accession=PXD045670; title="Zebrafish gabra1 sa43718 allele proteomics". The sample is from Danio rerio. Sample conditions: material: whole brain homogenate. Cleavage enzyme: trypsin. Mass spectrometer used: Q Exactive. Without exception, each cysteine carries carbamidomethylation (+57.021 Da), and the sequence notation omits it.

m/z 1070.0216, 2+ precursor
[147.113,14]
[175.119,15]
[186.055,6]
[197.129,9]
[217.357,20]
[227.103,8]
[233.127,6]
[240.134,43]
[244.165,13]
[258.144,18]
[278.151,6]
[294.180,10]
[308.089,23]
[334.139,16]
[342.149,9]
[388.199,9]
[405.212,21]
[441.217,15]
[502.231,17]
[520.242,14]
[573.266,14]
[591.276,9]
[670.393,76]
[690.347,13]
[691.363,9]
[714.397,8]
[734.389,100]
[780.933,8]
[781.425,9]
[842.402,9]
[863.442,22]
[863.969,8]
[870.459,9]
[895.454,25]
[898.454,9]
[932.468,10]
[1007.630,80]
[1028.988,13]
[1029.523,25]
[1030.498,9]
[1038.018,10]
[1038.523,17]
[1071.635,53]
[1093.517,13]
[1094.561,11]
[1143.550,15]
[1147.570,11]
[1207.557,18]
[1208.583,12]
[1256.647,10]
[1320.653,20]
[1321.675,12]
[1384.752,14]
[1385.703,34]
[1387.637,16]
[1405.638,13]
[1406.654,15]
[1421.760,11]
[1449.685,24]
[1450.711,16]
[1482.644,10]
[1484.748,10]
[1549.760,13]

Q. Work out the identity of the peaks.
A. [(734.389, "y6"), (670.393, "y6-CH4SO"), (240.134, "b2-H2O"), (1029.523, "y9-CH4SO"), (1449.685, "y12"), (863.442, "y7"), (405.212, "b3"), (1320.653, "y11"), (1207.557, "y10"), (258.144, "b2"), (1038.523, "prec-CH4SO^2 isotope"), (502.231, "b4-H2O"), (334.139, "int(FDA)"), (1387.637, "b12-H2O"), (441.217, "int(PPM[+15.9949]V)"), (573.266, "b5-H2O"), (520.242, "b4"), (147.113, "y1"), (690.347, "b6"), (1093.517, "y9"), (1405.638, "b12"), (1147.570, "b10"), (294.180, "y2"), (1256.647, "y11-CH4SO"), (1038.018, "prec-CH4SO^2"), (932.468, "b8"), (342.149, "int(PPM[+15.9949])"), (591.276, "b5")]

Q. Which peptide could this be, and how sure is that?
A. EKFDAVELNTEEPPM[+15.9949]VFK (0.99)

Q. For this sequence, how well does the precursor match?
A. theoretical_mz=1070.0194; error=+2.1 ppm.